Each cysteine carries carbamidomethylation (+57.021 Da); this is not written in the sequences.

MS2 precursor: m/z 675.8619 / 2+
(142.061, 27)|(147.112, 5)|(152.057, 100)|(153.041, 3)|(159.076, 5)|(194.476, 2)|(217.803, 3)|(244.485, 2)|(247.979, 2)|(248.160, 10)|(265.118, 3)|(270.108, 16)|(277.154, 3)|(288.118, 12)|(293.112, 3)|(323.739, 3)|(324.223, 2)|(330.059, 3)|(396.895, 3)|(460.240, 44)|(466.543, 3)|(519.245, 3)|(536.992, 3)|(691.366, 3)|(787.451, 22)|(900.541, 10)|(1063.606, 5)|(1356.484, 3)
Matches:
1. ASEYLLTLPDTK: confident, 99%
Precursor error: +1.0 ppm; Matched intensity: 46%; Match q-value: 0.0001; Species: Caenorhabditis elegans; Order taken from the database: A1-S2, L6-L8, P9-D10
Fragment matches:
460.240,y_4
787.451,y_7
270.108,b_3-18
288.118,b_3
248.160,y_2
900.541,y_8
147.112,y_1
1063.606,y_9
159.076,b_2
293.112,internal EY
277.154,internal YL
265.118,internal EY-28

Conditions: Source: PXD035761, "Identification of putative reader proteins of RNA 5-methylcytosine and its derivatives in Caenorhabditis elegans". Sampled organism(s): Caenorhabditis elegans. RNA pulldown study to find proteins that read 5-methylcytosine (m5C) and its oxidised derivatives (hm5C, hm5Cm, f5C) in C. elegans. Biotinylated RNA baits carrying modified cytosines in single-strand, double-strand and loop contexts were incubated with whole-worm lysates from gravid adults, with beads-only and unmodified-C baits as controls, in biological triplicate. Conditions of this sample: material: whole worm lysate, RNA bait pulldown; time: gravid adult; medium: NGM plates with E. coli HB101. The proteins had been digested by trypsin. Acquisition instrument: Q Exactive. Fragment m/z values are singly charged equivalents where a charge could be assigned, and as recorded otherwise.